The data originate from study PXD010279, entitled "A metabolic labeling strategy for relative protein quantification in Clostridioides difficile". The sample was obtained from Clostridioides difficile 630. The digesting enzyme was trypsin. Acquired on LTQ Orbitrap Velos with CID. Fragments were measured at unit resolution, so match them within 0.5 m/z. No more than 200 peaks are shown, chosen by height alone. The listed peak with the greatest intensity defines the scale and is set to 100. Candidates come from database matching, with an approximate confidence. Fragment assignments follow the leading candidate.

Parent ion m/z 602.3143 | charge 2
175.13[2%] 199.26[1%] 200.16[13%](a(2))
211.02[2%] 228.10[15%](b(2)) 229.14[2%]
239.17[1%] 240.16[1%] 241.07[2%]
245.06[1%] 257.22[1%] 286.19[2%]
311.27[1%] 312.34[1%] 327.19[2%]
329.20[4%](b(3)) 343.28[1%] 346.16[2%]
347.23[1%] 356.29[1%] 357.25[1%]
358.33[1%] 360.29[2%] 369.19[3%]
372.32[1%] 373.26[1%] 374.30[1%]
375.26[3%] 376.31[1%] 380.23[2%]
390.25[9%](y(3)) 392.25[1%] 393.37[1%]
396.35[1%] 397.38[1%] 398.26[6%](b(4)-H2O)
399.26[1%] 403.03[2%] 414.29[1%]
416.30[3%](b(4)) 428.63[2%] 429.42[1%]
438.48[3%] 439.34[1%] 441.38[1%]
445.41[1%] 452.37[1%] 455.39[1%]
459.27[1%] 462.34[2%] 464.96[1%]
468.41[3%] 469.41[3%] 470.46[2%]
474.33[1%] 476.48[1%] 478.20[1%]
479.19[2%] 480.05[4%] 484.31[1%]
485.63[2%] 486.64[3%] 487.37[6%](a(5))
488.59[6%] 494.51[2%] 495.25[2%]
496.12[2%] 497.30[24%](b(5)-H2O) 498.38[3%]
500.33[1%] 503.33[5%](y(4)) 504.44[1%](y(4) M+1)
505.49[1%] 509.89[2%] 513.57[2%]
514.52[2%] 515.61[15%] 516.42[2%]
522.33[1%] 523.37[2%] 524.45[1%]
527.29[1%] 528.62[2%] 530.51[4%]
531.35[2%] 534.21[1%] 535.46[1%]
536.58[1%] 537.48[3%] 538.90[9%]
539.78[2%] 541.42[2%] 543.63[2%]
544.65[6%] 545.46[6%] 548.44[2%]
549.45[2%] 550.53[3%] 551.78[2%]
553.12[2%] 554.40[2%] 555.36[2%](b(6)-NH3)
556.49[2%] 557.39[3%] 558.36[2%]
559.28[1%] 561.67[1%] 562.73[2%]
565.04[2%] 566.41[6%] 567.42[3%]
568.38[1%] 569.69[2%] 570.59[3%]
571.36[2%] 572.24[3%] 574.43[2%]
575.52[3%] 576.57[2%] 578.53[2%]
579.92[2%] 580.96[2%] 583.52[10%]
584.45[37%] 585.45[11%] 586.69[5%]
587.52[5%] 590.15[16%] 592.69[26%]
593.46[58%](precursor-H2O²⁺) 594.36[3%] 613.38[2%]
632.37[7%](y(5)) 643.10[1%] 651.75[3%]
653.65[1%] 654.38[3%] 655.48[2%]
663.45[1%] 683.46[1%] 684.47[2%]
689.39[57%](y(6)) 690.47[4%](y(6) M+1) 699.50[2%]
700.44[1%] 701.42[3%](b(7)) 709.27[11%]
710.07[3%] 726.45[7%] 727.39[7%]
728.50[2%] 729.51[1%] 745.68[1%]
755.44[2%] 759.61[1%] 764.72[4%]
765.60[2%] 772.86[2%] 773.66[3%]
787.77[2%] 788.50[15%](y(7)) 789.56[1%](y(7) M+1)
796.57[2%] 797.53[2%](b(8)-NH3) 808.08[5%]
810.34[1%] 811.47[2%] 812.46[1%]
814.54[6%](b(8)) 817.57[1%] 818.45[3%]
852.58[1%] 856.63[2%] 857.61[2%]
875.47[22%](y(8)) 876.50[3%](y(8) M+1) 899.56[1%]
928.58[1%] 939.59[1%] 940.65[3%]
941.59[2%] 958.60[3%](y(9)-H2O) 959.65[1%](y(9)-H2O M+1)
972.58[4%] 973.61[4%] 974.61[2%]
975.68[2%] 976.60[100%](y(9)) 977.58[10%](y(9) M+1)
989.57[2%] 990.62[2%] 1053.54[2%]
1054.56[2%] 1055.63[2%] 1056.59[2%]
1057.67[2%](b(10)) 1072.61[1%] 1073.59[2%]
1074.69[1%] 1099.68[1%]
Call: NITSVGEINEK (0.99)
Chemical formula: C50H86N14O20
Calculated mass: 1202.6143 Da
Explained intensity: 44%
Bonds covered: 8 of 10
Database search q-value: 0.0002
From protein: Cell wall binding protein cwp11 (cwp11, Q183N0)
Neutral mass: 1202.614 Da